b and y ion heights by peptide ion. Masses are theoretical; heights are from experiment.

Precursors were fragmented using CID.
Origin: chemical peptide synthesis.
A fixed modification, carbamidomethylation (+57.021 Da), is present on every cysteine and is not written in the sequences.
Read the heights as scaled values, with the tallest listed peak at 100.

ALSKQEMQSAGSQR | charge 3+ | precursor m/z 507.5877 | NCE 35
<pre>
175.119	1% <y_1>
185.128	9% <b_2>
259.638	4% <y_5²⁺>
272.160	2% <b_3>
303.178	9% <y_2>
329.182	2% <b_6²⁺>
367.183	8% <y_7²⁺>
390.210	9% <y_3>
394.702	7% <b_7²⁺>
400.255	3% <b_4>
432.703	4% <y_8²⁺>
447.231	100% <y_4>
458.731	44% <b_8²⁺>
497.225	3% <y_9²⁺>
502.247	2% <b_9²⁺>
518.268	29% <y_5>
528.314	36% <b_5>
537.766	65% <b_10²⁺>
561.254	2% <y_10²⁺>
566.277	11% <b_11²⁺>
605.300	45% <y_6>
609.793	3% <b_12²⁺>
625.301	4% <y_11²⁺>
657.357	7% <b_6>
668.817	54% <y_12²⁺>
673.822	5% <b_13²⁺>
725.359	1% <y_13²⁺>
733.359	10% <y_7>
788.397	13% <b_7>
916.456	5% <b_8>
</pre>

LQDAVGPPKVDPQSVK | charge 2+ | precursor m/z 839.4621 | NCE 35
<pre>
333.213	3% <y_3>
357.177	2% <b_3>
428.214	2% <b_4>
499.287	2% <y_9²⁺>
527.282	2% <b_5>
547.814	2% <y_10²⁺>
558.325	72% <y_5>
576.325	3% <y_11²⁺>
584.304	1% <b_6>
625.859	3% <y_12²⁺>
661.377	12% <y_13²⁺>
673.352	4% <y_6>
716.875	2% <b_14²⁺>
718.891	5% <y_14²⁺>
766.409	3% <b_15²⁺>
772.420	3% <y_7>
782.920	1% <y_15²⁺>
900.515	1% <y_8>
906.504	2% <b_9>
997.568	4% <y_9>
1005.573	6% <b_10>
1094.620	22% <y_10>
1120.600	100% <b_11>
1151.642	33% <y_11>
1250.710	4% <y_12>
1321.747	1% <y_13>
1345.711	2% <b_13>
1432.743	1% <b_14>
1436.774	2% <y_14>
1531.812	2% <b_15>
</pre>

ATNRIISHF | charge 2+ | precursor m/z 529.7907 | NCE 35
<pre>
166.086	4% <y_1>
303.145	22% <y_2>
390.177	41% <y_3>
443.236	12% <b_4>
447.251	100% <b_8²⁺>
494.272	4% <y_8²⁺>
503.261	10% <y_4>
556.320	10% <b_5>
616.345	3% <y_5>
669.404	75% <b_6>
756.436	52% <b_7>
772.446	1% <y_6>
886.489	3% <y_7>
893.495	11% <b_8>
</pre>

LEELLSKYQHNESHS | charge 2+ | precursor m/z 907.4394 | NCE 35
<pre>
330.141	8% <y_3>
372.177	14% <b_3>
459.183	4% <y_4>
485.261	16% <b_4>
552.800	1% <b_9²⁺>
573.226	15% <y_5>
598.345	11% <b_5>
608.771	2% <y_10²⁺>
621.330	2% <b_10²⁺>
665.313	11% <y_11²⁺>
678.351	2% <b_11²⁺>
685.377	8% <b_6>
710.285	32% <y_6>
721.855	20% <y_12²⁺>
742.873	4% <b_12²⁺>
786.376	39% <y_13²⁺>
813.472	6% <b_7>
838.344	10% <y_7>
850.897	5% <y_14²⁺>
854.918	100% <b_14²⁺>
976.535	17% <b_8>
1001.407	50% <y_8>
1104.594	16% <b_9>
1129.502	21% <y_9>
1216.534	50% <y_10>
1241.652	18% <b_10>
1329.618	18% <y_11>
1355.695	8% <b_11>
1442.702	1% <y_12>
1484.738	16% <b_12>
1571.770	9% <b_13>
</pre>

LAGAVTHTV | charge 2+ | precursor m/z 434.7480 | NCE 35
<pre>
185.128	35% <b_2>
219.134	2% <y_2>
242.150	8% <b_3>
313.187	19% <b_4>
314.177	3% <y_6²⁺>
342.687	3% <y_7²⁺>
356.193	5% <y_3>
376.208	6% <b_8²⁺>
378.206	2% <y_8²⁺>
412.255	28% <b_5>
457.241	31% <y_4>
513.303	2% <b_6>
556.309	39% <y_5>
627.346	5% <y_6>
650.362	3% <b_7>
684.367	100% <y_7>
751.410	2% <b_8>
755.405	11% <y_8>
</pre>

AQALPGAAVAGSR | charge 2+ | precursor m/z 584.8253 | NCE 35
<pre>
200.103	7% <b_2>
271.140	21% <b_3>
319.172	2% <y_3>
384.224	28% <b_4>
390.210	3% <y_4>
393.217	2% <y_9²⁺>
449.759	3% <y_10²⁺>
481.277	2% <b_5>
485.277	2% <y_11²⁺>
489.278	2% <y_5>
549.307	2% <y_12²⁺>
560.315	3% <y_6>
609.336	2% <b_7>
680.373	1% <b_8>
688.374	2% <y_8>
779.441	2% <b_9>
785.426	100% <y_9>
850.478	2% <b_10>
898.510	6% <y_10>
969.548	12% <y_11>
994.532	1% <b_12>
</pre>